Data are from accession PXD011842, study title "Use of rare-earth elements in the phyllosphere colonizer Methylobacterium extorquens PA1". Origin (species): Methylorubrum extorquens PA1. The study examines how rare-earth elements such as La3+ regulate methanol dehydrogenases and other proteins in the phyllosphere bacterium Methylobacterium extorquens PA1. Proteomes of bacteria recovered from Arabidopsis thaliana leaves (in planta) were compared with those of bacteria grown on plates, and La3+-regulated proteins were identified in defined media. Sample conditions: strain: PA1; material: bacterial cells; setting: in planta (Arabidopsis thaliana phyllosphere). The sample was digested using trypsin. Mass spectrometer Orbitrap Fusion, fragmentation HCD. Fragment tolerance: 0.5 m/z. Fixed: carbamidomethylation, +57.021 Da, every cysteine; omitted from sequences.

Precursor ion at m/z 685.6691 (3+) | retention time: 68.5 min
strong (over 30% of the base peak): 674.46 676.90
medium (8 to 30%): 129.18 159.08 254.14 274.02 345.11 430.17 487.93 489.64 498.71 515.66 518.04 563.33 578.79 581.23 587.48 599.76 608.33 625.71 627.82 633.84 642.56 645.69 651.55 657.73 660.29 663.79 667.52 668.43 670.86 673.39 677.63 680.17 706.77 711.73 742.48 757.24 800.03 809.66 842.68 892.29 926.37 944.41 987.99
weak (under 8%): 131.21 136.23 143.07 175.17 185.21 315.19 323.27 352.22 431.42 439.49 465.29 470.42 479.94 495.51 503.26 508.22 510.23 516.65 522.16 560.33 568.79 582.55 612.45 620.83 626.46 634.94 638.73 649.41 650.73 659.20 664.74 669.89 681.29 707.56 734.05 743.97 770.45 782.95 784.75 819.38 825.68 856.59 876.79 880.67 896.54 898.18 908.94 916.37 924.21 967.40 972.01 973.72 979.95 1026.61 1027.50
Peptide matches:
* [Carbamyl]-VQEAGAADAIVGAVMGGENPR, probability 25%
* other, probability 75%
Measured neutral mass: 2053.985 Da
Assigned peaks: b1 = 143.07 | y1 = 175.17 | b2-NH3 or y2-H2O = 254.14 | y8++ = 430.17 | b5-H2O = 510.23 | b12++ = 563.33 | b6-H2O = 581.23 | b16++ = 742.48